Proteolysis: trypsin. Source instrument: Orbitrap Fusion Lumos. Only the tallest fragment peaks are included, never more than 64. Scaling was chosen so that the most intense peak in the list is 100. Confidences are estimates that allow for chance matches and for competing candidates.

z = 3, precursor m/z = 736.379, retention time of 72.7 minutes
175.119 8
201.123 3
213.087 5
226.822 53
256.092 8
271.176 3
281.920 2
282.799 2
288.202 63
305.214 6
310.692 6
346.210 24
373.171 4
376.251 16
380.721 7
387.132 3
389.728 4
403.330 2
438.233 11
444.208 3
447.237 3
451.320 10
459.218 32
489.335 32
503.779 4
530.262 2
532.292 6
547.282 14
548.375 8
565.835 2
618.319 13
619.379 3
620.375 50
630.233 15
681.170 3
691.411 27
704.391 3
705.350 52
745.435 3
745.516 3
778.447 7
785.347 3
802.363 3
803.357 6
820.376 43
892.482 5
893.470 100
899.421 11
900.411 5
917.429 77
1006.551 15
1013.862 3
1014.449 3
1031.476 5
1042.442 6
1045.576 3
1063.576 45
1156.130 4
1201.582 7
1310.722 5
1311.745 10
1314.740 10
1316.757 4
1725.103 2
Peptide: [TMTpro]-AIMASDLGLNPN[Deamidated]SAGSDIR
Certainty: 0.99
Modifications: a TMTpro tag on the N-terminus and deamidation on N12
Chemical formula: C86[13C]7H156N24[15N]2O33S
Monoisotopic mass: 2206.1224 Da
Bonds covered: 16 of 18
Stretches of unproven order: G15-D17
Annotated peaks: 175.12 [y1], 288.20 [y2], 547.28 [y5], 618.32 [y6], 705.35 [y7], 820.38 [y8], 917.43 [y9], 459.22 [y9^2+], 1031.48 [y10], 1201.58 [y12], 376.25 [b1], 489.34 [b2], 620.38 [b3], 691.41 [b4], 778.45 [b5], 893.47 [b6], 1006.55 [b7], 1063.58 [b8], 271.18 [y2-NH3], 802.36 [y8-H2O], 803.36 [y8-NH3], 899.42 [y9-H2O], 900.41 [y9-NH3], 1014.45 [y10-NH3], 213.09 [int(PN[Deamidated])], 373.17 [int(SDLG)], 305.21 [tag ion]